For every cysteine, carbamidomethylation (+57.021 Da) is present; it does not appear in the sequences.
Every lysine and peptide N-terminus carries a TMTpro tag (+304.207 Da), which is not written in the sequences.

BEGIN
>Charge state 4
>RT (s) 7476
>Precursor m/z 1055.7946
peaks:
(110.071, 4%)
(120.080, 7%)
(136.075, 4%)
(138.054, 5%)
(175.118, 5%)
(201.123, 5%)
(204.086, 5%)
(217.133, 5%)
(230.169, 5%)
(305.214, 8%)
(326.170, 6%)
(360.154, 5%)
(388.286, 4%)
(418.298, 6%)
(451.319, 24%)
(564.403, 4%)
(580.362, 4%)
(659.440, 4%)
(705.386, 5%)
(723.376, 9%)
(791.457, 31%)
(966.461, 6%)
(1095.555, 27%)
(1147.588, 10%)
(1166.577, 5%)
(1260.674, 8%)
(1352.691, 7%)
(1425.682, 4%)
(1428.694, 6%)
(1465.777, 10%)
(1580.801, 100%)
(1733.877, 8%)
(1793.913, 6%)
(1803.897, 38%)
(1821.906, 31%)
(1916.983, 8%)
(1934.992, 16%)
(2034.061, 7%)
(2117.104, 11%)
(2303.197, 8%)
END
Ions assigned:
451.319  y1
580.362  y2
791.457  y4
1428.694  y9
1095.555  b6
1352.691  b9
1465.777  b10
1580.801  b11
1821.906  b14
1934.992  b15
2034.061  b16
1803.897  b14-H2O
1916.983  b15-H2O
2117.104  b17-H2O
2303.197  b19-H2O
1793.913  a14
201.123  internal SI
326.170  internal IDP
360.154  internal PFD
120.080  imm. F
136.075  imm. Y
305.214  whole tag
Peptide candidates:
- YCVRPN[Deamidated]SGIIDPGSIVTVSVMLQPFDYDPNEK - 85%
Elemental formula: C176[13C]14H297N41[15N]4O58S2 | Monoisotopic mass: 4219.1467 Da | Precursor error: +0.6 ppm | Explained intensity: 78% | Source protein: Vesicle-associated membrane protein-associated protein A (Vapa, Q9WV55) | Residues: 59-90 | Neutral mass: 4219.149 Da

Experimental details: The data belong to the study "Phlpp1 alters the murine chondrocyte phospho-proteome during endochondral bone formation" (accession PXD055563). This sample is of Mus musculus origin. Recorded for this sample: material: chondrocytes; extract: total protein (unenriched); fraction: 10. Digestion: trypsin. The instrument was Orbitrap Fusion Lumos.